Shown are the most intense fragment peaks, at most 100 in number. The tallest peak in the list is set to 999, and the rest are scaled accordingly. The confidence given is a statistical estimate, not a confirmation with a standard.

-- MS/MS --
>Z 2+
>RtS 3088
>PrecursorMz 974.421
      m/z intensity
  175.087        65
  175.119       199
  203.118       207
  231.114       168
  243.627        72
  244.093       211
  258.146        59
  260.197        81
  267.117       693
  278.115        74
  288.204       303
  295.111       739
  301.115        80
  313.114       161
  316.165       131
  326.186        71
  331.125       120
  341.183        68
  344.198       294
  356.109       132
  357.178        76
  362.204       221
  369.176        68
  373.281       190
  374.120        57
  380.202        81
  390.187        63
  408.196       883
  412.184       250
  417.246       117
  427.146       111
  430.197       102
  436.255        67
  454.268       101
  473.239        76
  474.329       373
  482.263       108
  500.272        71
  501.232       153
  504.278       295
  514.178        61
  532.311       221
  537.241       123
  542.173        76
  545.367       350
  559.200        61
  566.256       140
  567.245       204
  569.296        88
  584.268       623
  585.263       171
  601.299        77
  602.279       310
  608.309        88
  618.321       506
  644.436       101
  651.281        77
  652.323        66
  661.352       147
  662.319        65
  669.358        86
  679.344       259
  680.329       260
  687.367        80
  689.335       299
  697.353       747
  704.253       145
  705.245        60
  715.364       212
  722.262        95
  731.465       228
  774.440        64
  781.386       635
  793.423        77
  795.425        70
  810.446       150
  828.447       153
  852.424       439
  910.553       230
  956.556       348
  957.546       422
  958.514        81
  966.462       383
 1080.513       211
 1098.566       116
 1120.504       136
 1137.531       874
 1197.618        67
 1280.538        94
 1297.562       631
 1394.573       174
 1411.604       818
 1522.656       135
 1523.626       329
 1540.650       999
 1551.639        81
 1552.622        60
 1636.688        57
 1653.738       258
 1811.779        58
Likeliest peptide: M[Oxidation]FIENC[Carbamidomethyl]GNNAYNSEIR, 0.99
Monoisotopic mass: 1946.8251 Da
Matched intensity: 52%
Bond coverage: 14 of 15
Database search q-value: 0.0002
Protein match: Putative outer membrane protein (PBR_0630, D8DZM3)
Precursor neutral mass: 1946.827 Da
Identified fragments: y1 175.119 | y2 288.204 | y3 417.246 | y4 504.278 | y5 618.321 | y6 781.386 | y7 852.424 | y8 966.462 | y9 1080.513 | y10 1137.531 | y11 1297.562 | y12 1411.604 | y13 1540.650 | y14 1653.738 | b2 295.111 | b3 408.196 | b4 537.241 | b5 651.281 | y5-NH3 601.299 | y10-NH3 1120.504 | y11-NH3 1280.538 | y12-NH3 1394.573 | y13-NH3 1523.626 | b2-CH4SO 231.114 | b3-CH4SO 344.198 | b3-H2O 390.187 | b4-CH4SO 473.239 | a2 267.117 | a3 380.202 | int EN 244.093 | int YN 278.115 | int NSE-H2O 313.114 | int NSE 331.125 | int IEN 357.178

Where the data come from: organism=Segatella baroniae B14. The sample: strain: B14; material: cells; medium: M2-B. The peptides result from digestion with trypsin. Tandem mass spectra were obtained on Q Exactive HF by means of HCD fragmentation.